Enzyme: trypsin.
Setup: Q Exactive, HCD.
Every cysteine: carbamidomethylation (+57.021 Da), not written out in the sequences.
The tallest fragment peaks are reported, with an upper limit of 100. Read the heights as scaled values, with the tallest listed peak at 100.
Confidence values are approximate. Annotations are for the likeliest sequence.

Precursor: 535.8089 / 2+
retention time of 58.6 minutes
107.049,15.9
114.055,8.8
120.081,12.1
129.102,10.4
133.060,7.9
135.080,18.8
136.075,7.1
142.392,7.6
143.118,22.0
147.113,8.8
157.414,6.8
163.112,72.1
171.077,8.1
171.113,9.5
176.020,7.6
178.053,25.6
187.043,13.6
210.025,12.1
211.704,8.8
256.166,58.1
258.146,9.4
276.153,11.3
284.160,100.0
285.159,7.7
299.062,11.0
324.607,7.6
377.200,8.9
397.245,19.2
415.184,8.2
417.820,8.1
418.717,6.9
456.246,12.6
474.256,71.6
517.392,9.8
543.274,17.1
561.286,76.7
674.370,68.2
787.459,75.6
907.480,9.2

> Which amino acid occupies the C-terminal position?
Lysine, symbol K.

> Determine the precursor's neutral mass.
It is 1069.603 Da, since (m/z − 1.00728) × 2 gives that value.

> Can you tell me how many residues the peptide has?
Peptide length = 10 residues.

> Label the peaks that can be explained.
114.055: b1; 129.102: y1-H2O; 143.118: internal GL-CO; 147.113: y1; 171.077: b2; 171.113: internal GL; 256.166: a3; 258.146: y2-H2O; 276.153: y2; 284.160: b3; 377.200: y3; 397.245: b4; 415.184: internal SPTE; 456.246: y4-H2O; 474.256: y4; 543.274: y5-H2O; 561.286: y5; 674.370: y6; 787.459: y7

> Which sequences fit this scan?
[Acetyl]-AGLLLSPTEK - very high

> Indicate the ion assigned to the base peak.
m/z: 284.160 | Ion: b3 | Description: the first 3 residues (AGL), charge 1+

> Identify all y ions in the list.
y1, y2, y3, y4, y5, y6 and y7.